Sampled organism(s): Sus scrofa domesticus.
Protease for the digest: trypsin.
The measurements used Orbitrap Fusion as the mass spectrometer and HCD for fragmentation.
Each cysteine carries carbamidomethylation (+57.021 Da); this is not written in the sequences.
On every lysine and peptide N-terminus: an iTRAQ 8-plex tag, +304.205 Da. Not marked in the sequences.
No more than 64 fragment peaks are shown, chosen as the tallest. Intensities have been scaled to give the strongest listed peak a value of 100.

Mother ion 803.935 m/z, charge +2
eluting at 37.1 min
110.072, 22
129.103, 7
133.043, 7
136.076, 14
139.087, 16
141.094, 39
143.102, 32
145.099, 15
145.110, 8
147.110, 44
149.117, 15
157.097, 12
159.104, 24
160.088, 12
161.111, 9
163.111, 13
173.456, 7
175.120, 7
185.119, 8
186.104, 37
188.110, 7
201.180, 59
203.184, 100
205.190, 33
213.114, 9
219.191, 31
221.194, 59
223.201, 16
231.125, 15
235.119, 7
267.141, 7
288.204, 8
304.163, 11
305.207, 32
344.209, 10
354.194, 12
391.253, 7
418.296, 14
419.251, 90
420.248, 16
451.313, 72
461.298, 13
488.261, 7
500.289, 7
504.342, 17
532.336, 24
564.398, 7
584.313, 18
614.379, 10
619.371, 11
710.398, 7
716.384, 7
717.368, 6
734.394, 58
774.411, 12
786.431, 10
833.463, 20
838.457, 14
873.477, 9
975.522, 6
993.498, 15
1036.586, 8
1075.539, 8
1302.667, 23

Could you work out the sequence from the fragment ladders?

Precursor: m/z 803.935; charge: 2+; neutral mass: 1605.855 Da.

Stepping through the y ions from the C-terminus, beginning from water plus a proton (19.018):
y1 451.313: +432.295 = K(+304.21)
y2 614.379: +163.066 = Y
y3 774.411: +160.032 = C(+57.02)
y4 873.477: +99.066 = V
y6 1075.539: +202.062 = a gap consistent with A + M, or D + S
From the final y ion to the whole peptide (MH+): 531.32 = a gap consistent with A + R, or L/I + N, or Q + V, after taking off the terminal +304.21

b series, read from the N-terminus, beginning at a proton (1.007):
b1 419.251: +418.244 = N with the terminal +304.21
b2 532.336: +113.085 = L/I
b3 619.371: +87.035 = S
b4 734.394: +115.023 = D
b5 833.463: +99.069 = V
b6 993.498: +160.035 = C(+57.02)
From: last b ion; to: whole peptide (MH+ - H2O); difference: 595.35 = a gap consistent with K(+304.21) + Y

The matched peptide reads NISDVCYK and has a calculated mass of 1605.865 Da. Note that the steps do not separate L from I.

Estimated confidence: very strong
Interpreted peaks: y1 +K at 451.31, y2 +Y at 614.38, y3 +C at 774.41, y4 +V at 873.48, y6 +SD at 1075.54, b1 +N at 419.25, b2 +I at 532.34, b3 +S at 619.37, b4 +D at 734.39, b5 +V at 833.46, b6 +C at 993.50, b4-H2O at 716.38, b4-NH3 at 717.37, a1 at 391.25, a2 at 504.34, imm C(cam) at 133.04, imm Y at 136.08